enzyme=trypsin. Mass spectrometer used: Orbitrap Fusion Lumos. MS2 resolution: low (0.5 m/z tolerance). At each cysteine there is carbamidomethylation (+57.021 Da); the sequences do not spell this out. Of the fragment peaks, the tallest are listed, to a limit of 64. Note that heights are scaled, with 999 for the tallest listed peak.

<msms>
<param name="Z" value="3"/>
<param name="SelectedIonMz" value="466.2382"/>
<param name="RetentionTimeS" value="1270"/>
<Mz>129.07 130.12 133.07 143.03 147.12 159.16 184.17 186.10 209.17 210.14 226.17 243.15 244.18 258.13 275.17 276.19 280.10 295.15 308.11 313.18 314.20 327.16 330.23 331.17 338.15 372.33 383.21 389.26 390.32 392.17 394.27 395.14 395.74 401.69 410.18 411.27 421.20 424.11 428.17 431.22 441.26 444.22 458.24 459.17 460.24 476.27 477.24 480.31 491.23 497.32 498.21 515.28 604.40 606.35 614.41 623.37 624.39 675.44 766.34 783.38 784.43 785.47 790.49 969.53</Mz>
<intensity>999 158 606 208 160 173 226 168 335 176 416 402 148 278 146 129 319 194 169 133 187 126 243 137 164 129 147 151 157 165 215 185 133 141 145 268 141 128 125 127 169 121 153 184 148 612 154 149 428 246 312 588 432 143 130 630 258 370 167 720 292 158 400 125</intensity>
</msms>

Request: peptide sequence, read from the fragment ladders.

In neutral form, the 3+ precursor at m/z 466.2382 has a mass of 1395.693 Da.

y ladder (C-terminus first), start = water + proton (19.018):
y1 147.12: +128.10 = K/Q
y2 275.17: +128.05 = K/Q
y3 389.26: +114.09 = N
y4 476.27: +87.01 = S
y5 623.37: +147.10 = F
y6 783.38: +160.01 = C(+57.02)
y ion 969.53: +186.15 = possibly W, or A + D, or E + G, or S + V (order not shown)
From the last y ion up to MH+: 427.17 = a gap (residues unknown)

b series (read from the N-terminus; start 1.007, a proton):
b2 243.15: +242.14 = possibly E + L/I, or K/Q + N (order not shown)
b3 314.20: +71.05 = A
b4 428.17: +113.97 = N
b5 515.28: +87.11 = S
b6 614.41: +99.13 = V

These steps get as far as <242.14>ANSVCFSN(K/Q)(K/Q), leaving the gaps open.

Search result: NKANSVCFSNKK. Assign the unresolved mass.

242.14 Da is NK, whose residues add up to 242.138.
Total: 1395.693 Da calculated, 1395.693 Da from the precursor.

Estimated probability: 0.99
Peak identities: 129.07 -> y1-18 | 147.12 -> y1 | 226.17 -> b2-17 | 243.15 -> b2 | 258.13 -> b5^2 or y2-17 | 275.17 -> y2 | 295.15 -> y7^3 | 314.20 -> b3 | 389.26 -> y3 | 392.17 -> y6^2 | 410.18 -> b4-18 | 428.17 -> b4 | 458.24 -> y4-18 | 476.27 -> y4 | 477.24 -> y4+i | 498.21 -> b5-17 | 515.28 -> b5 | 606.35 -> y5-17 | 614.41 -> b6 | 623.37 -> y5 | 624.39 -> y5+i | 766.34 -> y6-17 | 783.38 -> y6 | 784.43 -> y6+i | 969.53 -> y8